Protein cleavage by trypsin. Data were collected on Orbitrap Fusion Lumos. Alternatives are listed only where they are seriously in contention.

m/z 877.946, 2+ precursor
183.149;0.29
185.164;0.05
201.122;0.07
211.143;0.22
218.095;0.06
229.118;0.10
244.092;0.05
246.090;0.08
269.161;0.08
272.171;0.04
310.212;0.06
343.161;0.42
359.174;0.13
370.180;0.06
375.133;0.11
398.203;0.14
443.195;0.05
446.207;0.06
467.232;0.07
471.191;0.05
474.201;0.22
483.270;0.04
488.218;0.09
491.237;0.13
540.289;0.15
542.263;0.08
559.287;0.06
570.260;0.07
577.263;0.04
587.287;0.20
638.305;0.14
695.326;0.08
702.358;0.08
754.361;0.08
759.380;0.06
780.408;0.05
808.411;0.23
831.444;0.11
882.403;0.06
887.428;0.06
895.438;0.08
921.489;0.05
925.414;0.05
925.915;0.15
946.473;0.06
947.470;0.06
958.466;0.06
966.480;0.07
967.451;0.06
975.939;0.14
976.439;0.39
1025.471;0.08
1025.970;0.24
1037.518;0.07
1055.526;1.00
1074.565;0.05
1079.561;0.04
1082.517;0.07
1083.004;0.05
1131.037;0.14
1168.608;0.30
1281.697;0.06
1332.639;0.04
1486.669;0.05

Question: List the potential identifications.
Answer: {"VENMIIPAQGHFGISAA": "near certain"}

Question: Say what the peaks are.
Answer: 1055.526 is y_11+ | 343.161 is b_3+ | 1168.608 is y_12+ | 474.201 is b_4+ | 587.287 is b_5+ | 638.305 is int PAQGHF | 359.174 is int NMI | 491.237 is int PAQGH | 375.133 is int ENM | 229.118 is b_2+ | 488.218 is int ENMI | 702.358 is y_7+ | 570.260 is b_5-NH3+ | 1037.518 is y_11-H2O+ | 201.122 is a_2+ | 559.287 is a_5+ | 958.466 is y_10+ | 1281.697 is y_13+ | 759.380 is y_8+ | 446.207 is a_4+ | 887.428 is y_9+

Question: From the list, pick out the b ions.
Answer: b2, b3, b4 and b5.

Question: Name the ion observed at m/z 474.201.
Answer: Peak m/z 474.201 -> b_4+: the first 4 residues (VENM), charge 1+.